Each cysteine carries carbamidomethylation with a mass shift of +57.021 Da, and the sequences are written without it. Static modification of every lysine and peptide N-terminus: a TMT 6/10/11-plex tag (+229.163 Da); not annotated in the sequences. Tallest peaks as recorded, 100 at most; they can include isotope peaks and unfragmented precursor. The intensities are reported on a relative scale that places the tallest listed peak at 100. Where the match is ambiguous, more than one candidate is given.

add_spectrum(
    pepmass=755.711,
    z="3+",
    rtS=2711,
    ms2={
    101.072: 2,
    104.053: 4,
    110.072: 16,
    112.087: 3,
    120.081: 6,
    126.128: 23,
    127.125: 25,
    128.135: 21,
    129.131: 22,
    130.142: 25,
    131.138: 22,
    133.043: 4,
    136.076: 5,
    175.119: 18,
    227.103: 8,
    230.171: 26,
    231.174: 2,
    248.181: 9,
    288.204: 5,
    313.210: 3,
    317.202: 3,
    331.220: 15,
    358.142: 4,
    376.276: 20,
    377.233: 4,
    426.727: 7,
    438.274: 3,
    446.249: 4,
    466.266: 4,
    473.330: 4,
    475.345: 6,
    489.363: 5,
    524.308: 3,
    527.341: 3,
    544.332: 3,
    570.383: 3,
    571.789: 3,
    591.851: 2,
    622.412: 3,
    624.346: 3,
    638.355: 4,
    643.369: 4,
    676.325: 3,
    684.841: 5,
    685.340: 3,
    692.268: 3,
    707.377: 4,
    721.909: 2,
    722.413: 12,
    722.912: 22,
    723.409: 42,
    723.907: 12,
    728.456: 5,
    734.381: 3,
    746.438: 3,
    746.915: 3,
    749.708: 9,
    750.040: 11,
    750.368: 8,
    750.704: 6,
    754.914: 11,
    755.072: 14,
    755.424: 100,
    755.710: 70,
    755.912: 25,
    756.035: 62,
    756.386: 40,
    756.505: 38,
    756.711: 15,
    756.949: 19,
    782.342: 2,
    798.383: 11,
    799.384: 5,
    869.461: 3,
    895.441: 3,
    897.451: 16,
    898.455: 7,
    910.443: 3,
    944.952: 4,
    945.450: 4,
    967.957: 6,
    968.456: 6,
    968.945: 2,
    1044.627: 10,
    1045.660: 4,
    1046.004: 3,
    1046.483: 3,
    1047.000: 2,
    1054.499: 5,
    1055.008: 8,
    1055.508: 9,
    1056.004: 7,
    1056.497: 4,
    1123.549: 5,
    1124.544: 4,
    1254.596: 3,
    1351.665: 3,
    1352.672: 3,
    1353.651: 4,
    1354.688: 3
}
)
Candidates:
1) FFGGCVPEMVLTHDDRR (0.99)
Modifications: only the fixed ones; Monoisotopic mass: 2264.1033 Da; Share of listed intensity explained: 44%; Bonds covered: 11 of 16; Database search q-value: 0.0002; Protein: Methionine--tRNA ligase, cytoplasmic (Mars1, D3Z941); Protein positions: 666-682; Protein's organism: Rattus norvegicus
Fragment annotation: {"175.12": "y1", "331.22": "y2", "446.25": "y3", "571.79": "y9^2", "684.84": "y11^2", "734.38": "y12^2", "944.95": "y16^2", "377.23": "b1", "524.31": "b2", "638.36": "b4", "798.38": "b5", "897.45": "b6", "1123.55": "b8", "1254.60": "b9", "1353.65": "b10", "910.44": "b14^2", "967.96": "b15^2", "313.21": "y2-H2O", "782.34": "y6-NH3", "895.44": "y7-NH3", "1351.67": "y11-NH3", "676.33": "y11-NH3^2", "869.46": "a6", "749.71": "parent-H2O^3", "755.71": "parent^3", "358.14": "int(PEM)", "104.05": "immonium M", "110.07": "immonium H", "112.09": "immonium R-NH3", "120.08": "immonium F", "133.04": "immonium C(cam)", "230.17": "tag ion", "126.13": "tag reporter", "127.13": "tag reporter", "128.14": "tag reporter", "129.13": "tag reporter", "130.14": "tag reporter", "131.14": "tag reporter", "231.17": "tag ion M+1", "685.34": "y11^2 M+1", "750.04": "parent-H2O^3 M+1", "750.37": "parent-H2O^3 M+2", "750.70": "parent-H2O^3 M+3", "799.38": "b5 M+1", "898.46": "b6 M+1", "945.45": "y16^2 M+1", "968.46": "b15^2 M+1", "1124.54": "b8 M+1", "1352.67": "y11-NH3 M+1"}

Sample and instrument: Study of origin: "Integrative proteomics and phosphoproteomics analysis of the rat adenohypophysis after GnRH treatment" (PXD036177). Sample origin: Rattus norvegicus. Conditions of this sample: material: adenohypophysis; multiplexed conditions: negative control and GnRH (gonadorelin) treated. Protease: trypsin. Fragmentation by HCD; spectra measured on Q Exactive HF.